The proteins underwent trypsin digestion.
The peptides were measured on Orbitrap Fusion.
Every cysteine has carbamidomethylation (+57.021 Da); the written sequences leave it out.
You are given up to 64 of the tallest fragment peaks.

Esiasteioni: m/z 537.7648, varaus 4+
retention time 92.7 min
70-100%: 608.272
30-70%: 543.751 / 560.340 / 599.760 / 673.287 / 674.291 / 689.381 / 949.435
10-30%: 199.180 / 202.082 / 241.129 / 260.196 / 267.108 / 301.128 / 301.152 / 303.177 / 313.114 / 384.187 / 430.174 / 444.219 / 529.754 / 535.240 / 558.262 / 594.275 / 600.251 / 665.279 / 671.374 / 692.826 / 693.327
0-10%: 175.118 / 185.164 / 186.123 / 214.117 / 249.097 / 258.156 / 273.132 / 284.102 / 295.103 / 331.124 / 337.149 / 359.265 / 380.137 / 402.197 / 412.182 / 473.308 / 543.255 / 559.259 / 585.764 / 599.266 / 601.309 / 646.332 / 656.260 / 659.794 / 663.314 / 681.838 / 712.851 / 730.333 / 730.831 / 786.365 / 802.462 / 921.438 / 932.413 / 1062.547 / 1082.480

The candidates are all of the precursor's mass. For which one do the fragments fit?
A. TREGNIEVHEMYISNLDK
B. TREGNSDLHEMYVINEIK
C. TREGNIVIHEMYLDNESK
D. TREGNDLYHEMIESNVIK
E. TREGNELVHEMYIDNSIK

Option D. Matched b and y ions per candidate: 5 for A, 4 for B, 3 for C, 18 for D and 6 for E.

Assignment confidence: 99%
What each peak is: int NV-CO 186.123, int SN 202.082, int NV 214.117, b2-NH3 241.129, int HE-H2O 249.097, b2 258.156, y2 260.196, int HE 267.108, int YH-CO 273.132, int YH 301.128, int SNV 301.152, int ESN-H2O 313.114, int ESN 331.124, b6^2 337.149, y3 359.265, int YHE 430.174, b4 444.219, y4 473.308, b9-NH3^2 535.240, int LYHE 543.255, b9^2 543.751, b5 558.262, y5 560.340, b10-H2O^2 599.266, b10-NH3^2 599.760, b10^2 608.272, b6-NH3 656.260, b11-NH3^2 665.279, y6-H2O 671.374, b6 673.287, y11^2 681.838, y6 689.381, b12^2 730.333, b12^2 M+1 730.831, b7 786.365, y7 802.462, a8 921.438, b8-NH3 932.413, b8 949.435, y9 1062.547